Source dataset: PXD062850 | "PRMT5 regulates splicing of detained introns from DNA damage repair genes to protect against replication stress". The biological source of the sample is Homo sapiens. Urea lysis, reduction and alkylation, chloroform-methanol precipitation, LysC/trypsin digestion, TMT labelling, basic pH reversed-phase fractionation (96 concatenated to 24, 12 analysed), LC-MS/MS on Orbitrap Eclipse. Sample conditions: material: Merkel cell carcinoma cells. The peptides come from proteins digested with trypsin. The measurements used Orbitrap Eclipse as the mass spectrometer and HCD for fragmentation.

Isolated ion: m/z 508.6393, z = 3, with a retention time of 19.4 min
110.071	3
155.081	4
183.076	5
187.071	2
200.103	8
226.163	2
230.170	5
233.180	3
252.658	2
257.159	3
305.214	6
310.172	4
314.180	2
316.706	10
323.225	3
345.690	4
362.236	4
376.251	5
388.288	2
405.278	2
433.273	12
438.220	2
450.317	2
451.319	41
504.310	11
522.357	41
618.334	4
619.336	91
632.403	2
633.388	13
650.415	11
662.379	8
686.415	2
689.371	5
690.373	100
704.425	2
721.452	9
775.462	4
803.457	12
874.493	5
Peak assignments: y1 +K[TMTpro] (451.32) | y1^2+ (226.16) | y2 +A (522.36) | y3 +Q (650.42) | y4 +A (721.45) | b1 +[TMTpro]-G (362.24) | b2 +A (433.27) | b3 +A (504.31) | b4 +D (619.34) | b5 +A (690.37) | b6 +I (803.46) | b7 +A (874.49) | y3-H2O (632.40) | y3-NH3 (633.39) | y4-NH3 (704.43) | a2 (405.28) | a5 (662.38) | a6 (775.46) | int. AD (187.07) | int. AQ (200.10) | cleaved tag (305.21)
Possible sequences:
1. [TMTpro]-GAADAIAQAK[TMTpro]: 99%
Chemical formula: C54[13C]14H116N14[15N]4O20 | Monoisotopic mass: 1522.8964 Da | Precursor mass error: -0.2 ppm | Intensity explained: 85% | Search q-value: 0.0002 | Source protein: Dihydropyrimidinase-related protein 4 (DPYSL4, O14531) | Location: 259-268 | Taxon: Homo sapiens | Measured neutral mass: 1522.896 Da | Residues whose order the peaks leave open: none